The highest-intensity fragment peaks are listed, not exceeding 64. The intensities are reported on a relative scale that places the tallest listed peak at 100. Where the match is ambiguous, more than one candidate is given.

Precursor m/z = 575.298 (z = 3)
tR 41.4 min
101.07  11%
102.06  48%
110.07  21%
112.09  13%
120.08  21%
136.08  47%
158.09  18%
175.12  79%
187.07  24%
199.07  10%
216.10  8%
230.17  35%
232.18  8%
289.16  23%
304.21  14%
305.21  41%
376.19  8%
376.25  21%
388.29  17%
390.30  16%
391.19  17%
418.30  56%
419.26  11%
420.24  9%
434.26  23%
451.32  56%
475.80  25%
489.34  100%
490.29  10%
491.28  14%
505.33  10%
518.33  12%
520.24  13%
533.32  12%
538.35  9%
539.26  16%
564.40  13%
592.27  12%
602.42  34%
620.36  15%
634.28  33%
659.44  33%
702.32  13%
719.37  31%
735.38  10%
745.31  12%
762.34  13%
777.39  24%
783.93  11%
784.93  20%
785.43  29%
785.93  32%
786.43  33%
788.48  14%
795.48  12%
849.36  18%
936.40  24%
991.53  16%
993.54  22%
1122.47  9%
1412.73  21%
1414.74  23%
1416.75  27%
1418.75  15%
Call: [+304.2071]-LAIGESSQNESER [99%]
Elemental formula: C64[13C]7H119N19[15N]2O28 | Theoretical neutral mass: 1722.8709 Da | Explained intensity: 42% | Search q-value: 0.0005 | Observed mass: 1722.872 Da | Order not shown by the fragments: S11-E12
Identified fragments: {"175.12": "y1", "391.19": "y3", "520.24": "y4", "634.28": "y5", "762.34": "y6", "849.36": "y7", "936.40": "y8", "1122.47": "y10", "418.30": "b1", "489.34": "b2", "602.42": "b3", "659.44": "b4", "788.48": "b5", "158.09": "y1-17", "745.31": "y6-17", "390.30": "a1", "101.07": "immonium Q", "102.06": "immonium E", "112.09": "immonium R-17", "305.21": "cleaved tag"}

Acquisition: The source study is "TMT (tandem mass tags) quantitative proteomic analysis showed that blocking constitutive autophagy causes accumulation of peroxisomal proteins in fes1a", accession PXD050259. Sample organism: Arabidopsis thaliana. Recorded for this sample: material: seedlings; medium: MS solid medium. Proteins were subjected to digestion with trypsin. Peptides were fragmented with HCD and the spectra were recorded on Q Exactive HF.